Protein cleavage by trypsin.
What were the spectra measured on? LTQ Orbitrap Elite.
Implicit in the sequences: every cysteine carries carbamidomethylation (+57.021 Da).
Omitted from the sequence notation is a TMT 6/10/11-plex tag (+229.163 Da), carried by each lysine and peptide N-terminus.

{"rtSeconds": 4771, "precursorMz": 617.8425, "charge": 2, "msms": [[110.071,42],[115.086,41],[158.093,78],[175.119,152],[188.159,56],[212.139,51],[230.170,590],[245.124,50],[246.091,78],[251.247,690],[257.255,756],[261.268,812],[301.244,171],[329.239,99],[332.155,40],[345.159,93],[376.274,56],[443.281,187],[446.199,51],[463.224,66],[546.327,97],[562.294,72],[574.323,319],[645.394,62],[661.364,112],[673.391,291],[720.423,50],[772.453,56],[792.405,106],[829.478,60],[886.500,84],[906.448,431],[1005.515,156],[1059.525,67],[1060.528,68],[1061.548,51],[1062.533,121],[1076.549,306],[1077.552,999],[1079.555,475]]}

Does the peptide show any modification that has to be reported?
No modifications to list.

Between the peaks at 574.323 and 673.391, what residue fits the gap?
The spacing of 99.068 matches valine (V), whose residue mass is 99.068.

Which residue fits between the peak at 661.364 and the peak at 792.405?
It works out to 131.041, which fits methionine (M) (residue mass 131.040).

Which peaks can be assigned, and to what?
[(175.119, "y1 +R"), (463.224, "y5"), (562.294, "y6 +V"), (661.364, "y7 +V"), (792.405, "y8 +M"), (906.448, "y9 +N"), (329.239, "b1 +V"), (443.281, "b2 +N"), (574.323, "b3 +M"), (673.391, "b4 +V"), (772.453, "b5 +V"), (829.478, "b6 +G"), (886.500, "b7 +G"), (158.093, "y1-17"), (245.124, "y2-17"), (332.155, "y3-17"), (446.199, "y5-17"), (301.244, "a1"), (546.327, "a3"), (645.394, "a4"), (345.159, "int. NMV"), (230.170, "cleaved tag")]

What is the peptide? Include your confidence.
1) VNMVVGGSSR - 99%

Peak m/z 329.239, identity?
mz=329.239; ion=b1; description=the first residue (V), charge 1+

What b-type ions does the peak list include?
b1, b2, b3, b4, b5, b6 and b7.

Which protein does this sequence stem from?
Ragulator complex protein LAMTOR1 (MGAL_10B053715, A0A8B6EZ48), residues 129 to 138.